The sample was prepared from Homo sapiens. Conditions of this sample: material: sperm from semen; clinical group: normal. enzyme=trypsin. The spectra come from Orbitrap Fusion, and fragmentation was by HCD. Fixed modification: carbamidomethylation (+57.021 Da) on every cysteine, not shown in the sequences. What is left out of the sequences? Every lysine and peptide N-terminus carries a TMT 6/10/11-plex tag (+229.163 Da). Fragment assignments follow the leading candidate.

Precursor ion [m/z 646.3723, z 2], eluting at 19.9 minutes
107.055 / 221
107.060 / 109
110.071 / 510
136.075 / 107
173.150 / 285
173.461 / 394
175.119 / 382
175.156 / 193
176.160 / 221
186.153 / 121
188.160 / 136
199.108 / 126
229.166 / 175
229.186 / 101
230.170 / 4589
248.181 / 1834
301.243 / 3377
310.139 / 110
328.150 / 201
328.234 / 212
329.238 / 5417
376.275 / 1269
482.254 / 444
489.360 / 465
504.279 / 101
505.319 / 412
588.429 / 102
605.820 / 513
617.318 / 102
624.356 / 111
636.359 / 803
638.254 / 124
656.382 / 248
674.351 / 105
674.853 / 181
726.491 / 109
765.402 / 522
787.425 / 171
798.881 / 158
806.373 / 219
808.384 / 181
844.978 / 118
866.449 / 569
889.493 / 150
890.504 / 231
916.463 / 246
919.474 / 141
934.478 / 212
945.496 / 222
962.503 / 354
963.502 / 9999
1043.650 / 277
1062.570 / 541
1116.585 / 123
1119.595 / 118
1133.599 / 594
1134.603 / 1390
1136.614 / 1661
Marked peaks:
376.275,y1 +K
505.319,y2 +E
636.359,y3 +M
765.402,y4 +Q(+0.98)
866.449,y5 +T
963.502,y6 +P
482.254,y6++
329.238,b1 +V
656.382,b4 +PTQ(+0.98)
787.425,b5 +M
916.463,b6 +E
945.496,y6-H2O
301.243,a1
199.108,PT internal
310.139,PTQ(+0.98)-H2O internal
328.150,PTQ(+0.98) internal
230.170,tag ion
Match: VPTQ(+0.98)MEK - 99%
Elemental formula: C51[13C]8H100N10[15N]2O17S | Monoisotopic mass: 1290.7259 Da | Matched intensity: 68% | From protein: Calcium-binding tyrosine phosphorylation-regulated protein (CABYR, O75952) | Taxon: Homo sapiens | Precursor neutral mass: 1290.730 Da | Stretches of unproven order: none